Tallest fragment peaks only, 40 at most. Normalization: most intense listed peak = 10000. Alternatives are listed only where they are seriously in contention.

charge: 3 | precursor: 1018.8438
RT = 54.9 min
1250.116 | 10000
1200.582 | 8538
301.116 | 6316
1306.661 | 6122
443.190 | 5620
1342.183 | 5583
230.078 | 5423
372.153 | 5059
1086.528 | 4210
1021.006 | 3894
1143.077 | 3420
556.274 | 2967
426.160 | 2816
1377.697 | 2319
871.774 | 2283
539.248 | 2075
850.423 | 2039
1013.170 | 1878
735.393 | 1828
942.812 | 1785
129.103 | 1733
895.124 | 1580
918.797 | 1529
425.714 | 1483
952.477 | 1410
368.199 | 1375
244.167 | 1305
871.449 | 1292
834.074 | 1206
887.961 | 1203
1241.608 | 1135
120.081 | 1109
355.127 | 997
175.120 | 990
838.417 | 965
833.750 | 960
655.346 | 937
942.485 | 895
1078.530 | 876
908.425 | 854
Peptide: DNAAALVDIMHEVLHEALFDDAERFGR (confidence 0.90)
Formula: C133H204N38O43S | Theoretical neutral mass: 3053.4665 Da | Precursor mass error: +14.1 ppm | Bonds covered: 15 of 26 | Taxon: Nitratidesulfovibrio vulgaris | Measured neutral mass: 3053.510 Da
Ions assigned:
175.120: y1
735.393: y6
368.199: y6²⁺
850.423: y7
425.714: y7²⁺
838.417: y14²⁺
887.961: y15²⁺
952.477: y16²⁺
1021.006: y17²⁺
1086.528: y18²⁺
1143.077: y19²⁺
1200.582: y20²⁺
1250.116: y21²⁺
1306.661: y22²⁺
1342.183: y23²⁺
1377.697: y24²⁺
918.797: y24³⁺
942.485: y25³⁺
230.078: b2
301.116: b3
372.153: b4
443.190: b5
556.274: b6
655.346: b7
1241.608: y21-NH3²⁺
355.127: b4-NH3
426.160: b5-NH3
539.248: b6-NH3
1013.170: precursor-NH3³⁺
120.081: immonium F
942.812: y25³⁺ M+1

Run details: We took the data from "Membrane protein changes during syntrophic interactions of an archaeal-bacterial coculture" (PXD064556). Species listed for the study: Nitratidesulfovibrio vulgaris str. Hildenborough and Methanococcus maripaludis S2. Sample conditions: material: whole cells; medium: CCMA medium, anaerobic, 37 °C; time: stationary phase. Digest: trypsin. Fragmentation by HCD; spectra measured on Orbitrap Exploris 480.